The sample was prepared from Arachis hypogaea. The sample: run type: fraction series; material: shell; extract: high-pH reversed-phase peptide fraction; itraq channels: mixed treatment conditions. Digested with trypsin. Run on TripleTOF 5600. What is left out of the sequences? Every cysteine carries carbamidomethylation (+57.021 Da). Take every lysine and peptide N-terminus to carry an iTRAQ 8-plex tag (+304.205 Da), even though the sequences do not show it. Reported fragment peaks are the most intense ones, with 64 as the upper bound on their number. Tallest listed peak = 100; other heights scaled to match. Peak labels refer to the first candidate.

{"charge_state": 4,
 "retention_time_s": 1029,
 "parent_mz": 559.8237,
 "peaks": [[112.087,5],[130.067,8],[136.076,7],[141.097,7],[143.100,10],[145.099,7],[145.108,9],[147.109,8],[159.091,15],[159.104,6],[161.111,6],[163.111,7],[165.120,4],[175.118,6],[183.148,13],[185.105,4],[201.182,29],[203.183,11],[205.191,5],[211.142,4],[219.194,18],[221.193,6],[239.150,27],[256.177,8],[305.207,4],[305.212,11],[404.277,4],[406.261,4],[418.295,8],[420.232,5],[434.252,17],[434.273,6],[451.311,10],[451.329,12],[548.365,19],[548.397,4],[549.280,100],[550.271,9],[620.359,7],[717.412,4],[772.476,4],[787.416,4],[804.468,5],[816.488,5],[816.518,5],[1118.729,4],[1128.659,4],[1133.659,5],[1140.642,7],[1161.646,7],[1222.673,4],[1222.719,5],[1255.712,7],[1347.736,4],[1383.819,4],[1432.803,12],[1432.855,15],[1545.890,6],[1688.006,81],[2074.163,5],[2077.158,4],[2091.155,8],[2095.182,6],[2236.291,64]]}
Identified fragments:
mz,ion
451.31,y1 +K
548.37,y2 +P
1222.72,y7
1432.86,y9 +PI
1688.01,y11 +VR
434.25,b1 +E
549.28,b2 +D
804.47,b4 +VR
1161.65,b7 +PIF
1347.74,b8 +W
787.42,b4-NH3
406.26,a1
620.36,a3
1133.66,a7
183.15,internal-PI-CO
211.14,internal-PI
256.18,internal-VR
112.09,immonium R-NH3
159.09,immonium W
305.21,cleaved tag
Peptide matches:
  EDVRPIFWANRPK (firm, 99%)
Modified residues: only the fixed ones | Formula: C89[13C]14H162N28[15N]2O25 | Monoisotopic mass: 2235.2738 Da | Matched intensity: 47% | Bonds covered: 8 of 12 | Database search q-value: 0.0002 | Observed mass: 2235.266 Da